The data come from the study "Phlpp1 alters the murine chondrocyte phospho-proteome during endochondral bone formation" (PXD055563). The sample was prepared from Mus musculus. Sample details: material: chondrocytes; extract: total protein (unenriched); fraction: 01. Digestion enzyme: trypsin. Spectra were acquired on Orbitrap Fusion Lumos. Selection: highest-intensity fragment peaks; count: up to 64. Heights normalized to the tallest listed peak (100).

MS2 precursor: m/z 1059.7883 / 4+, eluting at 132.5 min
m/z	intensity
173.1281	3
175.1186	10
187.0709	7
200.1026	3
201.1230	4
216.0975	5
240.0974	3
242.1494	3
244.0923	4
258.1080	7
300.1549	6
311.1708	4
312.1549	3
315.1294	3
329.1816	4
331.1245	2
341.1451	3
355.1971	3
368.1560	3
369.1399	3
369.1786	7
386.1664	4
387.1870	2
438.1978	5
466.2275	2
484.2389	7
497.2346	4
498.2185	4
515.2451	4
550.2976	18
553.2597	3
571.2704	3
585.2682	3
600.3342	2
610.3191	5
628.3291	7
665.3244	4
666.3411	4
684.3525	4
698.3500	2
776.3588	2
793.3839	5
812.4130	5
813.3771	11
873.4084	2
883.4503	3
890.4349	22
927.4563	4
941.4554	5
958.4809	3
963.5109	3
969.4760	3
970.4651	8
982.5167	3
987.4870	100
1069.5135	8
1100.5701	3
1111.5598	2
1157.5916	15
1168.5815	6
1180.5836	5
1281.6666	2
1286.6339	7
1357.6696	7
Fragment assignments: {"175.1186": "y1 +R", "550.2976": "y4 +FLD", "665.3244": "y5 +D", "793.3839": "y6 +Q", "890.4349": "y7 +P", "987.4870": "y8 +P", "1100.5701": "y9 +L", "1157.5916": "y10 +G", "1286.6339": "y11 +E", "1357.6696": "y12 +A", "216.0975": "b2 +QS", "329.1816": "b3 +L", "515.2451": "b5 +GE", "628.3291": "b6 +L", "883.4503": "b9 +PGT", "982.5167": "b10 +V", "1111.5598": "b11 +E", "776.3588": "y6-NH3", "873.4084": "y7-NH3", "969.4760": "y8-H2O", "970.4651": "y8-NH3", "311.1708": "b3-H2O", "312.1549": "b3-NH3", "369.1786": "b4-NH3", "497.2346": "b5-H2O", "498.2185": "b5-NH3", "610.3191": "b6-H2O", "1180.5836": "b12-H2O", "600.3342": "a6", "173.1281": "SL-CO internal", "187.0709": "GE internal", "200.1026": "QA internal", "201.1230": "SL internal", "240.0974": "QE-H2O internal", "242.1494": "LQ internal", "244.0923": "QD internal", "258.1080": "QE internal", "300.1549": "LGE internal", "315.1294": "DQA internal", "331.1245": "SQD internal", "341.1451": "PQD internal", "355.1971": "PGTV internal", "368.1560": "QEQ-H2O internal", "386.1664": "QEQ internal", "387.1870": "SLGE internal", "438.1978": "PPQD internal", "484.2389": "PGTVE internal", "571.2704": "PGTVES internal", "585.2682": "PPQDF internal", "698.3500": "PPQDFL internal"}
Proposed sequence: QSLGELPGTVESLQEQVLSLLSQDQAQAEGLPPQDFLDR
Confidence: highly likely
PTMs: none; Monoisotopic mass: 4235.1234 Da; Precursor error: +0.2 ppm; Backbone bonds with an ion: 17 of 38; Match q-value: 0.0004; Source protein: Cytoskeleton-associated protein 4 (Ckap4, Q8BMK4); Observed mass: 4235.124 Da